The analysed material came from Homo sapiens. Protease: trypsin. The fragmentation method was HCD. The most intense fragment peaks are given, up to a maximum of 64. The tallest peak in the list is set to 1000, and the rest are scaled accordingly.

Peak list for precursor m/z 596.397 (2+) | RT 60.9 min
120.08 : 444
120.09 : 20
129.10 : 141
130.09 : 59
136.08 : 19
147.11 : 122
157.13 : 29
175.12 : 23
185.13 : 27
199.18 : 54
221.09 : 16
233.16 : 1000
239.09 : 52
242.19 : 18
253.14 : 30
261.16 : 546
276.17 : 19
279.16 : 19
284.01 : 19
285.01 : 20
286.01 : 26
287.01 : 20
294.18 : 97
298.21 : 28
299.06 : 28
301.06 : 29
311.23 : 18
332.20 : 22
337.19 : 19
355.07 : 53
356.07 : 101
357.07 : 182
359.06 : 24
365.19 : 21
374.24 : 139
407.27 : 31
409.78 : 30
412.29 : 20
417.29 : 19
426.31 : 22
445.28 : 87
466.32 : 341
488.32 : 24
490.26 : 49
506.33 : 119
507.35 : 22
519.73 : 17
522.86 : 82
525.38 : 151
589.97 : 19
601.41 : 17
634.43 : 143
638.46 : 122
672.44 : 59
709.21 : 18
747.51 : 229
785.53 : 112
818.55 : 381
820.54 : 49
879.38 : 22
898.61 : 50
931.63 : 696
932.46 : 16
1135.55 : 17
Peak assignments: y1 147.11; y2 294.18; y3 407.27; y4 506.33; y5 634.43; y6 747.51; y7 818.55; y7^2 409.78; y8 931.63; y8^2 466.32; y9^2 522.86; b2 261.16; b3 374.24; b4 445.28; b7 785.53; b8 898.61; y1-18 129.10; y1-17 130.09; y2-18 276.17; y4-18 488.32; a2 233.16; a4 417.29; LA-28 internal 157.13; LA internal 185.13; LK internal 242.19; ILA internal 298.21; ALKV internal 412.29; LALK internal 426.31; imm F 120.08
Leading candidate: FILALKVLFK
Probability: 0.99
PTMs: none | Chemical formula: C62H102N12O11 | Protein match: Aurora kinase A (AURKA, O14965) | Location: 157-166 | Taxon: Homo sapiens | Measured neutral mass: 1190.779 Da | Order taken from the database: none